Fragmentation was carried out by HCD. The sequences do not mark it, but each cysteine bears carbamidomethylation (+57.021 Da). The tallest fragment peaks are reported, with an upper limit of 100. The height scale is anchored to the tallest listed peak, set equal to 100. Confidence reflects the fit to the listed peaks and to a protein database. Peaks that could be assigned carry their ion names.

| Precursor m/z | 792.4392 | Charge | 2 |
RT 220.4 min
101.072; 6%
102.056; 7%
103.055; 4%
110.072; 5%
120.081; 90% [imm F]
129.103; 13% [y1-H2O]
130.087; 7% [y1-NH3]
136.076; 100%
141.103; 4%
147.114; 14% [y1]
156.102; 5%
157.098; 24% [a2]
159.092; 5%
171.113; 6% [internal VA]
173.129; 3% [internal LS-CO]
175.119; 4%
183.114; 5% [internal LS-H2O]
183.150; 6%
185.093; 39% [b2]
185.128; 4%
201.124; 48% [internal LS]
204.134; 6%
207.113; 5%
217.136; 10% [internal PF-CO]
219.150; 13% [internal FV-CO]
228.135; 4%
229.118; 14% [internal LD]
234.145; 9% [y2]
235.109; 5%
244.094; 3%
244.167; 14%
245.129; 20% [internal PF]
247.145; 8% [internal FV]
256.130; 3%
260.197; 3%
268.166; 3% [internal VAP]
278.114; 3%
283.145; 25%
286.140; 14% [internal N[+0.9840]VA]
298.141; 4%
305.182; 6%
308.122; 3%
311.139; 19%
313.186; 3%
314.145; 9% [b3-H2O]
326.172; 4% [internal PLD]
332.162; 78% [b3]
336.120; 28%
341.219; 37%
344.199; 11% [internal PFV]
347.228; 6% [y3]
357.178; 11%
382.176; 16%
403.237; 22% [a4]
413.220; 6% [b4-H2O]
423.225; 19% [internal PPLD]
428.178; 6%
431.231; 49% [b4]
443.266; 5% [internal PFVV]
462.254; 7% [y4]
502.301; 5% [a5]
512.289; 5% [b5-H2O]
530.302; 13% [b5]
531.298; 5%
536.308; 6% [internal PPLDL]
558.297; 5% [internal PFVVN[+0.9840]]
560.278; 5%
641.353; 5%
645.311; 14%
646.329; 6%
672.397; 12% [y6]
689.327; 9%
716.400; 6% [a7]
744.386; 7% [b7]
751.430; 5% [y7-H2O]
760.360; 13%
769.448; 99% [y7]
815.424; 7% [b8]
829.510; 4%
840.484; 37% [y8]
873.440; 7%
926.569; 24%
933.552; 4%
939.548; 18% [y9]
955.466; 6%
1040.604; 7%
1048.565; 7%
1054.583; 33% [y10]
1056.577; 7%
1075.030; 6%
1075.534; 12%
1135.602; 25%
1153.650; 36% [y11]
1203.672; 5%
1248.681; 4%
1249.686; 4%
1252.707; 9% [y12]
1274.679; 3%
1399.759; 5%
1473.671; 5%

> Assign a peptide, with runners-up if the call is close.
1. SPFVVN[+0.9840]VAPPLDLSK (almost certain, 99%)

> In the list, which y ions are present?
y1, y2, y3, y4, y6, y7, y8, y9, y10, y11 and y12.

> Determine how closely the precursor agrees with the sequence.
The theoretical m/z is 792.4376, which gives an error of +2.0 ppm.

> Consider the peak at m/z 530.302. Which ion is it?
The ion at m/z 530.302 is b5, corresponding to the first 5 residues (SPFVV), charge 1+.